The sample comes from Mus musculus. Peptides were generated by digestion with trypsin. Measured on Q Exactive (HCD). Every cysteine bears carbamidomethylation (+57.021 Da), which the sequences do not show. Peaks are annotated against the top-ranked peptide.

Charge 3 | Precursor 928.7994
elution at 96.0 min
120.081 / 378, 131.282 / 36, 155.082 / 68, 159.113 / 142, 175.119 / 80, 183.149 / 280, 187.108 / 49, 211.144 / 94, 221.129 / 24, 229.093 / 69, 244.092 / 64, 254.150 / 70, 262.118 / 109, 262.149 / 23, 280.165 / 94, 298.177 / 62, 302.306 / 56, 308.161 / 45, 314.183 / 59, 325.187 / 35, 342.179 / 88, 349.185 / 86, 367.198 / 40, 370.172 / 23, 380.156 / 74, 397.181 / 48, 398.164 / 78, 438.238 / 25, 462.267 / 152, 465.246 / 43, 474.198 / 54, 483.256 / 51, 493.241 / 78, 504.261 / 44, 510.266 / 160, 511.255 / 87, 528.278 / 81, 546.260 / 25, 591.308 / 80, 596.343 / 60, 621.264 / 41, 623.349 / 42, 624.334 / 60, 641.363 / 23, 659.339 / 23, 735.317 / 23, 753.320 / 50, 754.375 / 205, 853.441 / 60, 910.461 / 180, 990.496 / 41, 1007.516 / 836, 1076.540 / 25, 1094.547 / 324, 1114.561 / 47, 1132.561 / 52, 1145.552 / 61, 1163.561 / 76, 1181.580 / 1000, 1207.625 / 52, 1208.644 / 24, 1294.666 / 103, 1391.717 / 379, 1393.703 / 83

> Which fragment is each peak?
ion	m/z
y1 +R	175.119
y2 +S	262.149
y3 +S	349.185
y4 +L	462.267
y5 +E	591.308
y6 +Y	754.375
y7 +V	853.441
y8 +G	910.461
y9 +P	1007.516
y9(2+)	504.261
y10 +S	1094.547
y11 +S	1181.580
y12 +I	1294.666
y13 +P	1391.717
b2 +SV	187.108
b6	528.278
b7 +I	641.363
b12	1132.561
y9-17	990.496
y10-18	1076.540
y11-18	1163.561
b5-18	397.181
b5-17	398.164
b6-18	510.266
b6-17	511.255
b7-18	623.349
b7-17	624.334
b12-18	1114.561
a2	159.113
int(PG)	155.082
int(PI-28)	183.149
int(PI)	211.144
int(GGN)	229.093
int(DGA)	244.092
int(PGV)	254.150
int(FN)	262.118
int(PIS-18)	280.165
int(PIS)	298.177
int(NPI)	325.187
int(GGNL)	342.179
int(PGVYE)	546.260
int(PGVYEL)	659.339
Imm-F	120.081

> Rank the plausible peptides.
SVGGNLITFDGAFNPISSPGVYELSSR (prob. 99%)

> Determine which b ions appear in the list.
b2, b6, b7 and b12.

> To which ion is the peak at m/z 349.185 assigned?
Identity of m/z 349.185: y3 - the last 3 residues (SSR), charge 1+.

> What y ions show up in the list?
y1, y2, y3, y4, y5, y6, y7, y8, y9, y10, y11, y12 and y13.

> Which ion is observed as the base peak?
For m/z 1181.580, the assignment is y11: the last 11 residues (SSPGVYELSSR), charge 1+.